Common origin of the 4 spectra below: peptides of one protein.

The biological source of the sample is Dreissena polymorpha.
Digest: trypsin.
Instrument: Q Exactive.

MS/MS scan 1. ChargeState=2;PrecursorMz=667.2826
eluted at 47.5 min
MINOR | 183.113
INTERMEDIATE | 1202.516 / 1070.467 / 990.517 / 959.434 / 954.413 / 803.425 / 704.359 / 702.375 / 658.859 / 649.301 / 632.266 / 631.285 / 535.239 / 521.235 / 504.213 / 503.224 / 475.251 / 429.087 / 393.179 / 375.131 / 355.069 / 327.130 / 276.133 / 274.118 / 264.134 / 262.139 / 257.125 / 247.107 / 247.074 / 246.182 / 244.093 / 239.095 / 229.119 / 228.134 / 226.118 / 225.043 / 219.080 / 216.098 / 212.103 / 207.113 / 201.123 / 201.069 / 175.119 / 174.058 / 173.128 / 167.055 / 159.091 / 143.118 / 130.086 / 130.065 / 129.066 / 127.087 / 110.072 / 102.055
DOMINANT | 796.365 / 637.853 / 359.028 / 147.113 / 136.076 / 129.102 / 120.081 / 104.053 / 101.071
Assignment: MDQYFQQMDK
Match probability: 99%
Ions assigned:
101.071	imm. Q
104.053	imm. M
120.081	imm. F
129.102	y1-18
130.086	y1-17
136.076	imm. Y
147.113	y1
219.080	a2
247.074	b2
262.139	y2
375.131	b3
393.179	y3
503.224	y4-18
504.213	y4-17
521.235	y4
535.239	y8-18^2
631.285	y5-18
632.266	y5-17
649.301	y5
796.365	y6
959.434	y7
1070.467	y8-17
1202.516	y9

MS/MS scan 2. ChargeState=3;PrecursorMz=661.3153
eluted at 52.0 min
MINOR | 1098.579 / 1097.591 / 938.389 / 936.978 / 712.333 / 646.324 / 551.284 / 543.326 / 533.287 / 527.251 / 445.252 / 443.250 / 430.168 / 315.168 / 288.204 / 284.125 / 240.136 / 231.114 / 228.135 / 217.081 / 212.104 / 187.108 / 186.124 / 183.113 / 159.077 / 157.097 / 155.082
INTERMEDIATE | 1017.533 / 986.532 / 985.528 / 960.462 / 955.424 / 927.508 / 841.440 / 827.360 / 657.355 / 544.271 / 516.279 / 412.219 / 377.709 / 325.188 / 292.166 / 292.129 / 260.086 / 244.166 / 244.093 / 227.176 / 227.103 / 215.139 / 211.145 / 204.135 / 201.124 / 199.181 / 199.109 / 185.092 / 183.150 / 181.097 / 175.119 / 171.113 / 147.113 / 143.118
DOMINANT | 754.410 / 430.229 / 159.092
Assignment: YKYQEDQWSPLNPEGK
Match probability: 99%
Ions assigned:
147.113	y1
157.097	SP-28 internal
159.092	imm. W
183.150	PL-28 internal
185.092	SP internal
186.124	y2-18
187.108	y2-17
199.109	PE-28 internal
204.135	y2
211.145	PL internal
212.104	NP internal
227.103	PE internal
228.135	LN internal
244.093	DQ internal
284.125	PEG internal
292.129	YQ internal
292.166	b2
315.168	y3-18
325.188	PLN internal
377.709	y7^2
412.219	y4-18
430.229	y4
527.251	y5-17
544.271	y5
551.284	PLNPE internal
657.355	y6
712.333	b5
754.410	y7
827.360	b6
841.440	y8
938.389	b7-17
955.424	b7

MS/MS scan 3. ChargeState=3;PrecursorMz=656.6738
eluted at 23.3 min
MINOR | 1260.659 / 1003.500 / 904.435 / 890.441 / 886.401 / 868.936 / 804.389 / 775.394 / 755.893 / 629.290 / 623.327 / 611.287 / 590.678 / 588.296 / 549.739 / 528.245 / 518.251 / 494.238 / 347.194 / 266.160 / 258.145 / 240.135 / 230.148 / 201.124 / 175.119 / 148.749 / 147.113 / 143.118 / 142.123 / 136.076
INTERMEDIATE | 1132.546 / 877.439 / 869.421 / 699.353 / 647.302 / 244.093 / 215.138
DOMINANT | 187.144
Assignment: TIDQIHKEVEKENQEK
Match probability: 99%
Ions assigned:
147.113	y1
187.144	a2
215.138	b2
244.093	DQ internal
258.145	y2-18
266.160	HK internal
494.238	DQIH internal
518.251	y4
588.296	b10-18^2
629.290	y5-18
647.302	y5
699.353	y11^2
755.893	y12^2
775.394	y6
868.936	y14-17^2
877.439	y14^2
904.435	y7
1003.500	y8
1132.546	y9
1260.659	y10

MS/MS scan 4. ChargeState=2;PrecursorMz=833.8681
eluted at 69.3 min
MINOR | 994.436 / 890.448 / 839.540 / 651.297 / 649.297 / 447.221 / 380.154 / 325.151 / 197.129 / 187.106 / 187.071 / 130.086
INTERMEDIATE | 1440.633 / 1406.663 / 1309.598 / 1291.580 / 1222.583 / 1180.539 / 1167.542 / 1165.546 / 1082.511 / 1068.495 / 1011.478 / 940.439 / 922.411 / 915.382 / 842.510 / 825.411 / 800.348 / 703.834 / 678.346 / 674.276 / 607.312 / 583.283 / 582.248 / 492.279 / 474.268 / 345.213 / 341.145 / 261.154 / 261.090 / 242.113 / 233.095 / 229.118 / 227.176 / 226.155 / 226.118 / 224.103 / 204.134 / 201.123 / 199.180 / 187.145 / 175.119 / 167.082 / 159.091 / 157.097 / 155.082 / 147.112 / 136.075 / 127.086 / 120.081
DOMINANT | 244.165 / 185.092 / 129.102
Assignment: EMPSGPGADFADFTPK
Match probability: 90%
Ions assigned:
120.081	imm. F
127.086	GP-28 internal
129.102	y1-18
130.086	y1-17
147.112	y1
155.082	GP internal
157.097	PS-28 internal
167.082	PS-18 internal
185.092	PS internal
187.071	AD internal
224.103	PSG-18 internal
226.118	PGA internal
226.155	y2-18
233.095	a2
242.113	PSG internal
244.165	y2
261.090	b2
341.145	PGAD internal
345.213	y3
474.268	y4-18
492.279	y4
583.283	y11^2
607.312	y5
678.346	y6
703.834	y14^2
825.411	y7
940.439	y8
994.436	y9-17
1011.478	y9
1068.495	y10
1165.546	y11
1222.583	y12
1291.580	y13-18
1309.598	y13
1406.663	y14

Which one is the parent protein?
Uncharacterized protein (DPMN_123942, A0A9D4JS11).